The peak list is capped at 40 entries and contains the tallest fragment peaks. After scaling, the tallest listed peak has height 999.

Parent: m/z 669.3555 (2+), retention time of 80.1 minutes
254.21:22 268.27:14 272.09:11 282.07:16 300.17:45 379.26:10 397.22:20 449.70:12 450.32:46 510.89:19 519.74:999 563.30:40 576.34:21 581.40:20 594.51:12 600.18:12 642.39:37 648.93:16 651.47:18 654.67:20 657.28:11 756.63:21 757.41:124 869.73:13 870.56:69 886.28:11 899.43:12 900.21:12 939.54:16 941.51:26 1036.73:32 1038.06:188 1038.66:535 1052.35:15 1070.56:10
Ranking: {"EGIPALDNFLDK[+6.0201]": 0.99}
Error: -0.4 ppm
Explained intensity: 80%
Bonds covered: 7 of 11
From protein: Elongation factor 2 (Eef2, P58252)
Position in protein: 846-857
Precursor neutral mass: 1336.696 Da
Stretches of unproven order: E1-G2, N8-L10, D11-K12
Identified fragments: 642.39 [y5]; 757.41 [y6]; 870.56 [y7]; 941.51 [y8]; 1038.66 [y9]; 519.74 [y9 2+]; 576.34 [y10 2+]; 300.17 [b3]; 397.22 [b4]; 581.40 [b6]; 1070.56 [b10]; 450.32 [b5-H2O]; 563.30 [b6-H2O]

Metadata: This one is from Mus musculus. The sample: strain: TtT/GF; material: cultured cells; silac mix: vehicle (light) and SB431542 TGFβ receptor I inhibitor (heavy); fraction: fraction 1. The digest was prepared with trypsin. For these measurements the instrument was LTQ Orbitrap. Fragments were measured at unit resolution, so match them within 0.5 m/z.